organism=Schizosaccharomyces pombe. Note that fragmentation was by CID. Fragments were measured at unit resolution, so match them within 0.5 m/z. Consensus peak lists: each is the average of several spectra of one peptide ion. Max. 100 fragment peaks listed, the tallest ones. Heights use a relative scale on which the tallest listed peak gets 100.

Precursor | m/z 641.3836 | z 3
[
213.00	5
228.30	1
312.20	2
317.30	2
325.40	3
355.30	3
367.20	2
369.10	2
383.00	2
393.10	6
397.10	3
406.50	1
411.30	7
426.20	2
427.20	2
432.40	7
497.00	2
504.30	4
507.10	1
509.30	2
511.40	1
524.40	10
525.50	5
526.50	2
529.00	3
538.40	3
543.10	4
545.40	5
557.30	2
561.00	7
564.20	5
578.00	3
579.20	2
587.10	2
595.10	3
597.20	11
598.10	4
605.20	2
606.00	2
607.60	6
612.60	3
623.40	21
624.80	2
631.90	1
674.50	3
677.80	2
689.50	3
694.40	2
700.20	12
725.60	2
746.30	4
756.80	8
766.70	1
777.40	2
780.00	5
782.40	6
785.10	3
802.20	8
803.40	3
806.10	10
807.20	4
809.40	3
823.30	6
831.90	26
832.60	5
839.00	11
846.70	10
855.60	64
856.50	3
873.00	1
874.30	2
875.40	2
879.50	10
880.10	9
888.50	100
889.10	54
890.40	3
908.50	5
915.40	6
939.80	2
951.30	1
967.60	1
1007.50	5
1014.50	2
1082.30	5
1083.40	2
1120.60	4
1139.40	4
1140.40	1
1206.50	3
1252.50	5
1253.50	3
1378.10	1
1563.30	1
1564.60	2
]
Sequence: LVVVLPWTVLQELDGLK - near certain, 99%
Modified residues: none
Calculated mass: 1921.1288 Da
Intensity explained: 51%
Backbone bonds with an ion: 13 of 16
Protein's organism: Schizosaccharomyces pombe
Order not fixed by the main ion series: L1-V2, P6-T8
Peak identities:
- y3, 317.30
- b4, 411.30
- y4, 432.40
- b9++, 504.30
- b5, 524.40
- y5, 545.40
- b10++, 561.00
- y6, 674.50
- b12++, 689.50
- y12++, 700.20
- y13++, 756.80
- y14++, 806.10
- b15++, 831.90
- y15-H2O++, 846.70
- y15++, 855.60
- b16-H2O++, 879.50
- b16++, 888.50
- b8, 908.50
- y8, 915.40
- b9, 1007.50
- b10, 1120.60